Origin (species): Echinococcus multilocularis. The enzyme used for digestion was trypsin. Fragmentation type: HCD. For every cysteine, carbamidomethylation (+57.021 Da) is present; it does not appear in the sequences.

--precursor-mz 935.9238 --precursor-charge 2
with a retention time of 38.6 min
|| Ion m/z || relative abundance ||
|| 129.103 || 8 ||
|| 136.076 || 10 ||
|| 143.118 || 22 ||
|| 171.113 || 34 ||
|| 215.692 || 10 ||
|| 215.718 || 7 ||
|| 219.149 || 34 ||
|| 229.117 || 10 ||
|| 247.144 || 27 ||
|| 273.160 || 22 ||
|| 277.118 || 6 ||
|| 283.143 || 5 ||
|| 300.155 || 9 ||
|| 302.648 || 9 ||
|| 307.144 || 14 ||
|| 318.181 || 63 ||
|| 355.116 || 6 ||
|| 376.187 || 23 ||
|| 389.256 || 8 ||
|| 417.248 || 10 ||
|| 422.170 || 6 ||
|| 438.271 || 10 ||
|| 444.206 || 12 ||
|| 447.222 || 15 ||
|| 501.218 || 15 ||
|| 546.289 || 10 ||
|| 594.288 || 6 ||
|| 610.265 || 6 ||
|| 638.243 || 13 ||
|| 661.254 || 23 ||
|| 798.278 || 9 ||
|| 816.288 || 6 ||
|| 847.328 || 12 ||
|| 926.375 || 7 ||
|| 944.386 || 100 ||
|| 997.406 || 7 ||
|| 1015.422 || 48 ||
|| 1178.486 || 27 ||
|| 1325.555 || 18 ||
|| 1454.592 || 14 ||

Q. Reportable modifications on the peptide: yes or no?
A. Nope.

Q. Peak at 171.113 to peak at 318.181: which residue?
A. Between the peaks lies a gap of 147.068, matching phenylalanine (F), for which the residue mass is 147.068.

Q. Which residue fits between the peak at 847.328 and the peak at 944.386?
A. With a residue mass of 97.053, proline (P) matches the gap of 97.058.

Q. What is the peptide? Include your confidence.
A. AVFVEFYAPWCGHCK 0.99

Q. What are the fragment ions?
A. y7 = 944.386; b3 = 318.181; y8 = 1015.422; internal-VF-CO = 219.149; b2 = 171.113; internal-VF = 247.144; y9 = 1178.486; internal-FVE = 376.187; y5 = 661.254; a2 = 143.118; y10 = 1325.555; y4 = 501.218; y2 = 307.144; y11 = 1454.592; y6 = 847.328; y3 = 444.206; b4 = 417.248; b5 = 546.289; internal-VE = 229.117; imm(Y) = 136.076; internal-PWCGHC = 798.278; y1-H2O = 129.103; a4 = 389.256; internal-CGH = 355.116; internal-EF = 277.118

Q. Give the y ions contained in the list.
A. y2, y3, y4, y5, y6, y7, y8, y9, y10 and y11.

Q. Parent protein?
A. Protein disulfide-isomerase (EmuJ_000094600, A0A087VY02), residues 383 to 397.